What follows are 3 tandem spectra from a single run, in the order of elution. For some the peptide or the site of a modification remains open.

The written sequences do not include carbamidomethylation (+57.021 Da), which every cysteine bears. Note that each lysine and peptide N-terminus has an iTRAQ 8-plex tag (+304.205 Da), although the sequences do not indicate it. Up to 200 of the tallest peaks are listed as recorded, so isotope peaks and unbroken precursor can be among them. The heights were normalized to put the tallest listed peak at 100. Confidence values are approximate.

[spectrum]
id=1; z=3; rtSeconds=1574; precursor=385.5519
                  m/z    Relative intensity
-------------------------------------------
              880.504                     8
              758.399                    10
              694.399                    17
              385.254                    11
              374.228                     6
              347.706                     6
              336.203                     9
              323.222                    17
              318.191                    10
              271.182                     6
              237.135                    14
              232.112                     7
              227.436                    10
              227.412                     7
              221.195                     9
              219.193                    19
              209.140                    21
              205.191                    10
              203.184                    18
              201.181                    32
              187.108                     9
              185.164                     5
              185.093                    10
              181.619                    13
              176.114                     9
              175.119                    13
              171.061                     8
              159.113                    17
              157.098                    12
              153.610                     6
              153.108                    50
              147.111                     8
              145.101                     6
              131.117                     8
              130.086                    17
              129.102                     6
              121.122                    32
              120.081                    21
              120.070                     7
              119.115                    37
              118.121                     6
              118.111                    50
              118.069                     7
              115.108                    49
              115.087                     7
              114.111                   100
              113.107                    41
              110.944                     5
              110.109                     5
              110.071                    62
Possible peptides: unidentified

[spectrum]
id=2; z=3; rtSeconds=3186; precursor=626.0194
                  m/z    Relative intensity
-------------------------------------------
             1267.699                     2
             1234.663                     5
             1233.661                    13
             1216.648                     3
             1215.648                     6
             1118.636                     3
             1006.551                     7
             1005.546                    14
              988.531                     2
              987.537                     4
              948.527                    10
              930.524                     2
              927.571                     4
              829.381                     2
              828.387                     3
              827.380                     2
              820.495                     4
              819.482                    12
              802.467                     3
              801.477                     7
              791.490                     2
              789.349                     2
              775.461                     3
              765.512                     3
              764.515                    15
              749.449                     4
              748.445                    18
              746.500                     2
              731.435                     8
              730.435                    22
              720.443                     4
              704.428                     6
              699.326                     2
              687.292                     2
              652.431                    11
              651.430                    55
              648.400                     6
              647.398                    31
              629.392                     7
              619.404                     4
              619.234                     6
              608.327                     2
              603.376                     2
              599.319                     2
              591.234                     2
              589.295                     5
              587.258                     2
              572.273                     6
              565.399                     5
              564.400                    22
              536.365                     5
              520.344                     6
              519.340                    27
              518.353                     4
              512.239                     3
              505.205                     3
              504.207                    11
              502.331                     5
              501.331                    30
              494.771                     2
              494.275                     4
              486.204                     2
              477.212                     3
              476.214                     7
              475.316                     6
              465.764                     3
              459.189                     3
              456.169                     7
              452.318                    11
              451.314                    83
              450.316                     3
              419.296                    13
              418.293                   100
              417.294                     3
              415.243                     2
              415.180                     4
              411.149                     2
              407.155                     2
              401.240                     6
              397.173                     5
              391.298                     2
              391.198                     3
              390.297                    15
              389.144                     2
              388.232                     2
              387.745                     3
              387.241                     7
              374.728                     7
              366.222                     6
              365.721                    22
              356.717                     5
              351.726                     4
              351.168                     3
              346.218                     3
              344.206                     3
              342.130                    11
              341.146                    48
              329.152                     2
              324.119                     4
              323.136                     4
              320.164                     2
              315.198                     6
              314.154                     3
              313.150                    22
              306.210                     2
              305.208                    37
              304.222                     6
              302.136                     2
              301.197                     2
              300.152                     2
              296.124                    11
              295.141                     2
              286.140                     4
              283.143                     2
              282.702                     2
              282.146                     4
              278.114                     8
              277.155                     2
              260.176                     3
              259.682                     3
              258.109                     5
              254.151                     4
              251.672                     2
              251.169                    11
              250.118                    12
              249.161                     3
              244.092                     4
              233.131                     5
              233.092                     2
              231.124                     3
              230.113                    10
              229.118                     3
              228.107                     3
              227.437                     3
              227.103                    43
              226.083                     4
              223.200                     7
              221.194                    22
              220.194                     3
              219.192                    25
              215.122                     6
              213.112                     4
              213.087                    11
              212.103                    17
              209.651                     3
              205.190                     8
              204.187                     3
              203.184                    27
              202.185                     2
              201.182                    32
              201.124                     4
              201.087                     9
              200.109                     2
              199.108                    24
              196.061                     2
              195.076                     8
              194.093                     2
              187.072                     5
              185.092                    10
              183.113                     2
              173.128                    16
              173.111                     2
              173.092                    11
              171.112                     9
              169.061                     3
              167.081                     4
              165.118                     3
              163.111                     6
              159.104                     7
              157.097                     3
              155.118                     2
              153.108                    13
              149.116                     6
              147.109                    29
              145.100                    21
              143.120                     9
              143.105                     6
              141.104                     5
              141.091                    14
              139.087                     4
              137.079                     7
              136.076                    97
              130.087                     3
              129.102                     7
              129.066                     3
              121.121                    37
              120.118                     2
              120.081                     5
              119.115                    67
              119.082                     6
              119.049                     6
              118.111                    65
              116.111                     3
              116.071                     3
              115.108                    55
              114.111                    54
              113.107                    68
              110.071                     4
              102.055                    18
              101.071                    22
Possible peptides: unknown
A peptide near this m/z would explain some peaks: ITQTAEGLDPENYLSIK (4+), giving y2 564.40, y3 651.43, b4 748.45, y4 764.52, b5 819.48, b6 948.53, b7 1005.55, b8 1118.64, b9 1233.66

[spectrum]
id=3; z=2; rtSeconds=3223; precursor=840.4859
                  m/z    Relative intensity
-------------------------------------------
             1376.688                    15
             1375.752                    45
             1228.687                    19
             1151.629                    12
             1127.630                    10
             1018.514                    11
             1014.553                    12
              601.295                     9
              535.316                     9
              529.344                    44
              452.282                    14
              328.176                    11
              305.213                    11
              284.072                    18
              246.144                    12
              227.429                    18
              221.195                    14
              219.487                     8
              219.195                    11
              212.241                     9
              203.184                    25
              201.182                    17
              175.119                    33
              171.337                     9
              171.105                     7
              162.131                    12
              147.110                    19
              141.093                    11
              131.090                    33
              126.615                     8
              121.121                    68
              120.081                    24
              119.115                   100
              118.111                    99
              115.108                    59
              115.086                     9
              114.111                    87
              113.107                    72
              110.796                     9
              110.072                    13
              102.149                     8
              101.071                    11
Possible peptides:
1) FTIEQIDLLQR [0.75]
Peak labels:
m/z 119.12: tag reporter
m/z 118.11: tag reporter
m/z 114.11: tag reporter
m/z 113.11: tag reporter
m/z 121.12: tag reporter
m/z 115.11: tag reporter
m/z 529.34: y4
m/z 175.12: y1
m/z 1228.69: y10
m/z 452.28: b1
m/z 1014.55: y8
m/z 1151.63: b7
m/z 305.21: whole tag
m/z 101.07: immonium Q
m/z 1127.63: y9
m/z 535.32: b2-18

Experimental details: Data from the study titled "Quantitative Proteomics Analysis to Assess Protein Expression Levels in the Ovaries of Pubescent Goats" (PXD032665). Sample organism: Capra hircus. Sample details: strain: Anhui white goat; material: ovary; itraq mix: prepubertal and pubertal ovaries. Enzymatic digestion was performed using trypsin. The mass spectrometer used for acquisition was Q Exactive HF.